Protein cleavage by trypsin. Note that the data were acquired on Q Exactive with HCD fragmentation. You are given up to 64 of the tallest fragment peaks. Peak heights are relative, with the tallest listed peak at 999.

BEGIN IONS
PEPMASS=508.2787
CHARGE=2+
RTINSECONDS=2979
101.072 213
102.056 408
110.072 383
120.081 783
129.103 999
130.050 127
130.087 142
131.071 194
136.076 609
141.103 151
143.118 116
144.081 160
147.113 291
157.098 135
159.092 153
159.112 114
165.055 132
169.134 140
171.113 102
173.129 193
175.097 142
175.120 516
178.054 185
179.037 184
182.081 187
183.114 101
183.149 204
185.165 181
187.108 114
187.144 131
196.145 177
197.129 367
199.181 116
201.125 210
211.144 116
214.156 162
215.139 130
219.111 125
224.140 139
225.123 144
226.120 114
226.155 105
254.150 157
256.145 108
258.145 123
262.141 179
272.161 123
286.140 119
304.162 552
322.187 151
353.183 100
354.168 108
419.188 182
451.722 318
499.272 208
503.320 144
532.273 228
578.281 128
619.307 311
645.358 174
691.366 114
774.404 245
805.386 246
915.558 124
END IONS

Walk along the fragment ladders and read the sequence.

Converting the precursor at m/z 508.2787 (2+) to neutral mass gives 1014.543 Da.

The y series goes from the C-terminus, and its starting value is water plus a proton (19.018):
y1 175.120: +156.102 = R
y2 304.162: +129.042 = E
y3 419.188: +115.026 = D
y4 532.273: +113.085 = L/I
y5 645.358: +113.085 = L/I
y6 774.404: +129.046 = E
Delta mass, final y ion to intact peptide (MH+): 241.15 = perhaps L/I + Q (order unknown)

The steps fix (241.15 Da)ELLDER, where a mass stands for residues that they leave open. Any L could be I.

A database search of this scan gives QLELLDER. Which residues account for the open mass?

241.15 = QL (calculated 241.143)
The whole peptide comes to 1014.535 Da, against 1014.543 measured.

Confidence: 99%
Explained peaks:
a1	101.072
Imm-E	102.056
y1	175.120
a2	214.156
b2-H2O	224.140
b2-NH3	225.123
y2	304.162
b3-H2O	353.183
b3-NH3	354.168
y3	419.188
prec-H2O(2+)	499.272
y4	532.273
y5	645.358
y6	774.404